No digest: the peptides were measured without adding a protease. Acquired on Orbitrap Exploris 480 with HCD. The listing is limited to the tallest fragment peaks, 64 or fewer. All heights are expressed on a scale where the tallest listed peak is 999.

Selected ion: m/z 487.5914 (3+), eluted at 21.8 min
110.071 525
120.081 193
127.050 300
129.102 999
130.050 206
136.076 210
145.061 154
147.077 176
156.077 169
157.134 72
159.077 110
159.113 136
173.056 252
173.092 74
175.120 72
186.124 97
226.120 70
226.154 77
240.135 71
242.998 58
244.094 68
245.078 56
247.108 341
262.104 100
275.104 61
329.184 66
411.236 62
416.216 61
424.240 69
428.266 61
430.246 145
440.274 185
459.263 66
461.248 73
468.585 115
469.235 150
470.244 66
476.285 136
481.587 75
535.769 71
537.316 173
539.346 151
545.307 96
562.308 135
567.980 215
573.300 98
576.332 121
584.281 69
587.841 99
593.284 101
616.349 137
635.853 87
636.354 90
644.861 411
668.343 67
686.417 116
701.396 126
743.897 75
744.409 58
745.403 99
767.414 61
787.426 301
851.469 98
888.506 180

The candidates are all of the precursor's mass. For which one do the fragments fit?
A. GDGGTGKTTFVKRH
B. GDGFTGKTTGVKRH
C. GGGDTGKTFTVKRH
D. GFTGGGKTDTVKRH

Chosen: A (GDGGTGKTTFVKRH).

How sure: 0.99
Assignments:
- immonium H, 110.071
- y12 2+, 644.861
- b2, 173.056
- immonium F, 120.081
- y3, 440.274
- y7, 888.506
- y9 2+, 537.316
- y1, 156.077
- a2, 145.061
- y4, 539.346
- y12 3+, 430.246
- y11 2+, 616.349
- int(TFVK), 476.285
- y5, 686.417
- y13 3+, 468.585
- y10 2+, 587.841
- y12-NH3 2+, 636.354
- y12-H2O 2+, 635.853
- parent-H2O 3+, 481.587
- y11 3+, 411.236